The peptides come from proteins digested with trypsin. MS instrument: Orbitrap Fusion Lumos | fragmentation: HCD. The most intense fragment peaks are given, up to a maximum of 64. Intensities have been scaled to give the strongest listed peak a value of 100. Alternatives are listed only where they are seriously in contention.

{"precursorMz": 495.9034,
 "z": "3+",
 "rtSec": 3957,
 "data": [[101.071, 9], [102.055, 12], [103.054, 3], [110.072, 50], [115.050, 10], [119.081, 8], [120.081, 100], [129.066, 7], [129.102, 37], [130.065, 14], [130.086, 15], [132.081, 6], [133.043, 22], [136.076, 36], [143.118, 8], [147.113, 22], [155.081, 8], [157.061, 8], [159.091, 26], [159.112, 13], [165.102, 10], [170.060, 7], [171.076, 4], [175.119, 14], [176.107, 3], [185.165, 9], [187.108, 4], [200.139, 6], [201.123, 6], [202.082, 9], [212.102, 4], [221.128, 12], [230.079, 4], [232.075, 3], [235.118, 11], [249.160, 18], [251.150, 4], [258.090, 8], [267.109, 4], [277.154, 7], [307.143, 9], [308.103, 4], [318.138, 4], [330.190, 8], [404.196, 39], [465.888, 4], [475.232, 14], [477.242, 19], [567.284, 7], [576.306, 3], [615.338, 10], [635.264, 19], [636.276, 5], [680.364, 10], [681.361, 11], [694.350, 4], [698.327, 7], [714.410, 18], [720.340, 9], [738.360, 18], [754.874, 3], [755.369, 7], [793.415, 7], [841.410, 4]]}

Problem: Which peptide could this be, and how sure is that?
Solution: HPLFEGGLC(cam)APC(cam)K, very strong

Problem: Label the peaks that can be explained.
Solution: immonium E 102.055, immonium H 110.072, immonium F 120.081, y1-H2O 129.102, y1-NH3 130.086, immonium C(cam) 133.043, y1 147.113, b2 235.118, y2 307.143, y5^2 318.138, b3-H2O 330.190, y3 404.196, y4 475.232, y5 635.264, b7-H2O 720.340, b7 738.360